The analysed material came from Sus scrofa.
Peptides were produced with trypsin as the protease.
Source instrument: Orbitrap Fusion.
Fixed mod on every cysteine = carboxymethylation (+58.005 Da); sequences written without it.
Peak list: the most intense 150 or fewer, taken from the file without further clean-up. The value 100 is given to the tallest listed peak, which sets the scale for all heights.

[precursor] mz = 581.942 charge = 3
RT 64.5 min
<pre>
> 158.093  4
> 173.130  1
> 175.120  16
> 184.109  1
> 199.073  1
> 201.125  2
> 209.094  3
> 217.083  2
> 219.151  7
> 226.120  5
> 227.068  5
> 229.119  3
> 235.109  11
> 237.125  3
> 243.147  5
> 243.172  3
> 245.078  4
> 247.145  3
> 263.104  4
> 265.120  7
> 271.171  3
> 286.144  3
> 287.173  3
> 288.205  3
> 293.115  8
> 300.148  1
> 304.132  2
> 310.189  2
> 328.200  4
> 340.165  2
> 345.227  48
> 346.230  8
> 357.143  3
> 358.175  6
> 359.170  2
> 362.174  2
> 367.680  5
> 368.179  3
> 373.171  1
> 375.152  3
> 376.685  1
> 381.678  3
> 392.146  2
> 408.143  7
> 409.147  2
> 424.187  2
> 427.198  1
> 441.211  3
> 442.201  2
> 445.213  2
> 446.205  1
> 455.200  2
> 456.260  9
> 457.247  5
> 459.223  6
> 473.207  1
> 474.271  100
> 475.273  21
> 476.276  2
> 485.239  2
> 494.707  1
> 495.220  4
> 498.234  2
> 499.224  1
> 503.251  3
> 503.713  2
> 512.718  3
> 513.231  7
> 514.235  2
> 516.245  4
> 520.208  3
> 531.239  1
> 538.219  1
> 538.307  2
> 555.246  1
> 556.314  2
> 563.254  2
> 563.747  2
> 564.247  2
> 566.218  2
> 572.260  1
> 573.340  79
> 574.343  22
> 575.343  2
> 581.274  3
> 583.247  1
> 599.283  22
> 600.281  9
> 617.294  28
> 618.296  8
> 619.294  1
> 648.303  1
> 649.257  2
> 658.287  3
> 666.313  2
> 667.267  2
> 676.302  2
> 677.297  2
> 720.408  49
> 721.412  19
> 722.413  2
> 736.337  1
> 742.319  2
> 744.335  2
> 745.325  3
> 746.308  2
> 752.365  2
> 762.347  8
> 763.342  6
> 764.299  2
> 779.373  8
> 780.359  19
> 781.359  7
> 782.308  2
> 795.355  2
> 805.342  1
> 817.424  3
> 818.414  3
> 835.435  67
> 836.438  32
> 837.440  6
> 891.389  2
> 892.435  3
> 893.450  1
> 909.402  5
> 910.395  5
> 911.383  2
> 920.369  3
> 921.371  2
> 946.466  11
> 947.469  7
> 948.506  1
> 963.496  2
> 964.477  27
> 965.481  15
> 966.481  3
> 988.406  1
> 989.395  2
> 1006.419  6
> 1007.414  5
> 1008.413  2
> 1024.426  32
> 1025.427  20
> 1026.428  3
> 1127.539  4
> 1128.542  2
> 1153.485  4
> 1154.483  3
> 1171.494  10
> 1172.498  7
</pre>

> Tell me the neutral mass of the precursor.
The expression (m/z − 1.00728) × 3 evaluates to 1742.804 Da.

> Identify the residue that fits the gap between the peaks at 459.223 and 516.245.
The interval measures 57.022 and matches glycine (G), residue mass 57.021.

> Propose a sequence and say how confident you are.
NKDTGTYEDFVEGLR
Confidence: firm, 99%

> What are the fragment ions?
474.27 is y4; 573.34 is y5; 835.44 is y7; 720.41 is y6; 345.23 is y3; 836.44 is y7 isotope; 1024.43 is b9; 617.29 is b6; 964.48 is y8; 574.34 is y5 isotope; 599.28 is b6-H2O; 475.27 is y4 isotope; 1025.43 is b9 isotope; 780.36 is b7; 721.41 is y6 isotope; 175.12 is y1; 965.48 is y8 isotope; 946.47 is y8-H2O; 235.11 is int DF-CO; 1171.49 is b10; 600.28 is b6-H2O isotope; 456.26 is y4-H2O; 293.12 is int YE; 762.35 is b7-H2O; 618.30 is b6 isotope; 346.23 is y3 isotope; 408.14 is int YED; 781.36 is b7 isotope; 1172.50 is b10 isotope; 265.12 is int TY; 947.47 is y8-H2O isotope; 219.15 is int FV-CO; 358.18 is b3; 459.22 is b4; 837.44 is y7 2nd isotope; 1006.42 is b9-H2O; 909.40 is b8; 1007.41 is b9-H2O isotope; 243.15 is b2; 457.25 is y4-NH3; 226.12 is b2-NH3; 227.07 is int ED-H2O; 516.25 is b5; 263.10 is int DF; 158.09 is y1-NH3; 328.20 is y3-NH3; 245.08 is int ED; 1153.49 is b10-H2O; 1127.54 is y9; 817.42 is y7-H2O; 966.48 is y8 2nd isotope; 1154.48 is b10-H2O isotope; 237.13 is int TY-CO; 229.12 is int VE; 247.15 is int FV; 1026.43 is b9 2nd isotope; 512.72 is b9²⁺; 375.15 is int DTGT; 288.21 is y2; 441.21 is b4-H2O; 381.68 is b7-H2O²⁺; 286.14 is int VEG; 818.41 is y7-NH3; 287.17 is y5²⁺; 722.41 is y6 2nd isotope; 1128.54 is y9 isotope; 503.71 is b9-H2O²⁺; 201.13 is int VE-CO; 575.34 is y5 2nd isotope; 891.39 is b8-H2O; 340.17 is b3-H2O; 1008.41 is b9-H2O 2nd isotope; 498.23 is b5-H2O; 476.28 is y4 2nd isotope; 556.31 is y5-NH3; 392.15 is int EDF; 217.08 is int DT; 752.37 is a7; 455.20 is b8²⁺; 409.15 is int YED isotope; 362.17 is int DFV; 300.15 is b6-H2O²⁺; 199.07 is int DT-H2O; 619.29 is b6 2nd isotope